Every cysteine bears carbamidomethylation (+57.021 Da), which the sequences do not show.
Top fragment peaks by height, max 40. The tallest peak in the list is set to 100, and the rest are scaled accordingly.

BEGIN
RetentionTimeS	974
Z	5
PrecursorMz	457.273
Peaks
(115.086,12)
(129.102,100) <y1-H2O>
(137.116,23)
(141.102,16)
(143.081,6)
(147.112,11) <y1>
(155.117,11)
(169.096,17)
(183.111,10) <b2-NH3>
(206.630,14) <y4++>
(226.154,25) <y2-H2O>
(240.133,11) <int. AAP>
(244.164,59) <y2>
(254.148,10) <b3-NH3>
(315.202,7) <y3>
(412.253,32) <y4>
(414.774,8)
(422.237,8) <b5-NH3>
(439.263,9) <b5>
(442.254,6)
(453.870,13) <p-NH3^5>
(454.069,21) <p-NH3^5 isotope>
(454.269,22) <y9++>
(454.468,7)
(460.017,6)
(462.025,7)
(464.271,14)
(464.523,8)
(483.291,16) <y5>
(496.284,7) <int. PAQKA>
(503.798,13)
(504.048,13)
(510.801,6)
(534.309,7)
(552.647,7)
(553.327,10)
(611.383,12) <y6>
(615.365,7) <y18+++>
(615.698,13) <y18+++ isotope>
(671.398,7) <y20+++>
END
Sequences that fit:
* KAAPAPKAQKGQKAPAQKAPAPK: 90%
Chemical formula: C102H176N32O27
Bond coverage: 9 of 22
Source protein: Large ribosomal subunit protein eL14 (RPL14, P50914)
Location: 187-209
Precursor neutral mass: 2281.329 Da
Residues the ladder does not order: K1-A3, P4-A5, P6-A14, P15-Q17

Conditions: Sample organism: Homo sapiens. Fragmentation type: HCD.